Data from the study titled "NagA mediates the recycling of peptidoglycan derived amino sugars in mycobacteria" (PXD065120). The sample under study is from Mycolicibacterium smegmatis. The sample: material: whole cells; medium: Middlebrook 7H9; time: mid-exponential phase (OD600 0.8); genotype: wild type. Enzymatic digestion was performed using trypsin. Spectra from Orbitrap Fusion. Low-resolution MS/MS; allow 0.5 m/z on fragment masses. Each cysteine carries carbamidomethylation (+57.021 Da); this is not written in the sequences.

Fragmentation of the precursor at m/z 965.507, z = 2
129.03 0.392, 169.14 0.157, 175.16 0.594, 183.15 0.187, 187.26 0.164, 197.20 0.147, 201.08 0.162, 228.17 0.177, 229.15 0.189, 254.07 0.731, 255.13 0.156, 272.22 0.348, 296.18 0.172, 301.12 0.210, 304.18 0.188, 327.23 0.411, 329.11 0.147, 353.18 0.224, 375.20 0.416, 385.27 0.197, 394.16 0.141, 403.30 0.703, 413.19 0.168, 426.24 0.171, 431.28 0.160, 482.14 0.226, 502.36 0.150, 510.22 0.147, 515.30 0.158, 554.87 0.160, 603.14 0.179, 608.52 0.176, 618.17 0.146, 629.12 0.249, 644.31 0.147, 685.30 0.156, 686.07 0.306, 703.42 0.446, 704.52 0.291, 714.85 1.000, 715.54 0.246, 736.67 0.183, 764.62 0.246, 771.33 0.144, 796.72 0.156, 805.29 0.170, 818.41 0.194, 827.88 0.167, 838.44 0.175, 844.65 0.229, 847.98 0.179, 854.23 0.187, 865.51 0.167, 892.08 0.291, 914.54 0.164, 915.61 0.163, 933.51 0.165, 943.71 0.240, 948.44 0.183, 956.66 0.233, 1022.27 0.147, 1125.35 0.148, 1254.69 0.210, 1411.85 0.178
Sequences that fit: {"VTAMVPVVLSDDAETARR": "99%"}
Mods: none
Elemental formula: C81H140N24O28S
Monoisotopic mass: 1928.9990 Da
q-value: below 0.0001
Order taken from the database: V1-T2, P6-S10, A13-R17
Matched peaks:
175.16,y1
183.15,b2-18
201.08,b2
254.07,b3-18
272.22,b3
375.20,a4
385.27,b4-18 or y3-17
403.30,b4
502.36,b5
703.42,y6
714.85,y13^2
764.62,y14^2
818.41,y7
865.51,y16^2
933.51,y8
956.66,prec-18^2